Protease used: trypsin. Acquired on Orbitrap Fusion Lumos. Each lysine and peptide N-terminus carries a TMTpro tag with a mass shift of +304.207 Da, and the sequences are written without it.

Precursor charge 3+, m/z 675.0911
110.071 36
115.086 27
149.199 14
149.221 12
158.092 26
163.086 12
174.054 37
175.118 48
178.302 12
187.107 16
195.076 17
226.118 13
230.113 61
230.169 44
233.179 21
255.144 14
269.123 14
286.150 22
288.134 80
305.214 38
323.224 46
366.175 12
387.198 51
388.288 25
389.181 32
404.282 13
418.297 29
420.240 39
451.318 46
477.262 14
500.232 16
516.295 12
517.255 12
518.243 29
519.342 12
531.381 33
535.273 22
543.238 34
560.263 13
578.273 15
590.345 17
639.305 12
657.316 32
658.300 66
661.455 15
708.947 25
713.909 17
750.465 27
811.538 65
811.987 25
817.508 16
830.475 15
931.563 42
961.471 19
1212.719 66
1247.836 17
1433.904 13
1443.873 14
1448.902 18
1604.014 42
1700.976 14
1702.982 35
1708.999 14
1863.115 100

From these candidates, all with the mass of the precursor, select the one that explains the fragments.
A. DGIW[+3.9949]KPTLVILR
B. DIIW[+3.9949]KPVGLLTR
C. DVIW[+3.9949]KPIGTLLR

Pick A, DGIW[+3.9949]KPTLVILR. b and y ions matched to peaks: 9 for A, 3 for B and 4 for C.

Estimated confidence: 90%
Matched peaks:
* 1212.719 = b(5)+
* 811.538 = y(7)+
* 175.118 = y(1)+
* 1604.014 = y(11)+
* 420.240 = b(1)+
* 305.214 = whole tag
* 158.092 = y(1)-NH3+
* 811.987 = b(9)++
* 708.947 = y(9)-NH3++
* 590.345 = b(3)+
* 477.262 = b(2)+
* 1433.904 = y(9)+